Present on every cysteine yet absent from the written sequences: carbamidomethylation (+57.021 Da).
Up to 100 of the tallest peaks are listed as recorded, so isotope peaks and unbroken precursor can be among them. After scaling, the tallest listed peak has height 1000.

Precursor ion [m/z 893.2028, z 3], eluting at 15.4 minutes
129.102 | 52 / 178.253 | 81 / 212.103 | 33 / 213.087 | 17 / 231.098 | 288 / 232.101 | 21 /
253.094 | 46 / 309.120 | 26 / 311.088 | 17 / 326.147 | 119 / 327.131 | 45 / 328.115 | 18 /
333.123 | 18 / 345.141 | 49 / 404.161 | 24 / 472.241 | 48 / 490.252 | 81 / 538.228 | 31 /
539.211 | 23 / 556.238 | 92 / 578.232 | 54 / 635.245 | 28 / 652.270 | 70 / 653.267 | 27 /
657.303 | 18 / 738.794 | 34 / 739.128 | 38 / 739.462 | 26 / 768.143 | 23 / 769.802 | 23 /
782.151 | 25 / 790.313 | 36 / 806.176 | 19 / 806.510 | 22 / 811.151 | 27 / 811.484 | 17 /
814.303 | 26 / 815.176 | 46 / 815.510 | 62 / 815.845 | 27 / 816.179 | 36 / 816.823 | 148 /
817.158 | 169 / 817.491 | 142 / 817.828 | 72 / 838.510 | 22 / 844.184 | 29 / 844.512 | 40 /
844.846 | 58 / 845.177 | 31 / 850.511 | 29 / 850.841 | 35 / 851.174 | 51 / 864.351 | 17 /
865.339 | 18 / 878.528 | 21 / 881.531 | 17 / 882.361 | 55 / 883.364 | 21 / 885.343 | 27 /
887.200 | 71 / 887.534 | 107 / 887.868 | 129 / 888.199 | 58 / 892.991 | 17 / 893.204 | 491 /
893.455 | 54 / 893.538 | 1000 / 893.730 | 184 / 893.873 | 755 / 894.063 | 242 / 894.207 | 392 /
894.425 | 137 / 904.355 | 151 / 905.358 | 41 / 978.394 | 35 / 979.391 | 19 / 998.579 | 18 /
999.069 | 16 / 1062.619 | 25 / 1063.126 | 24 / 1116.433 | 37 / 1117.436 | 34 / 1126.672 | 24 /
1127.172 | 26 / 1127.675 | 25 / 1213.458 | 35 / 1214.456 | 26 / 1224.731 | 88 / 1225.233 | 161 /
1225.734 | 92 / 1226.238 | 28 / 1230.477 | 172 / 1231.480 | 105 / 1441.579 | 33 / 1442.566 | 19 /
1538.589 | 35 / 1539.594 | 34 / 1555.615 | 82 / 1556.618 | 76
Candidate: KTPVKKKARKSAGAAKRKASGPPVSE - low, 60%
Precursor neutral mass: 2676.587 Da
Peak identities: y24^3+ (816.823); y24^3+ 13C (817.158); y24^3+ 13C2 (817.491); y24^3+ 13C3 (817.828); prec-H2O^3+ (887.200); prec-H2O^3+ 13C (887.534); prec-H2O^3+ 13C2 (887.868); prec-H2O^3+ 13C3 (888.199); prec^3+ (893.204); prec^3+ 13C (893.538); prec^3+ 13C2 (893.873); prec^3+ 13C3 (894.207); y20^2+ (998.579); y21^2+ (1062.619); y21^2+ 13C (1063.126); y22^2+ (1126.672); y22^2+ 13C (1127.172); y22^2+ 13C2 (1127.675); y24^2+ (1224.731); y24^2+ 13C (1225.233); y24^2+ 13C2 (1225.734); y24^2+ 13C3 (1226.238)

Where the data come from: Organism: Homo sapiens. Sample details: material: cell lysate affinity pull-down; extract: anti-HA pull-down. Cleaved with Glu-C. Recorded with HCD fragmentation (instrument: Orbitrap Fusion Lumos).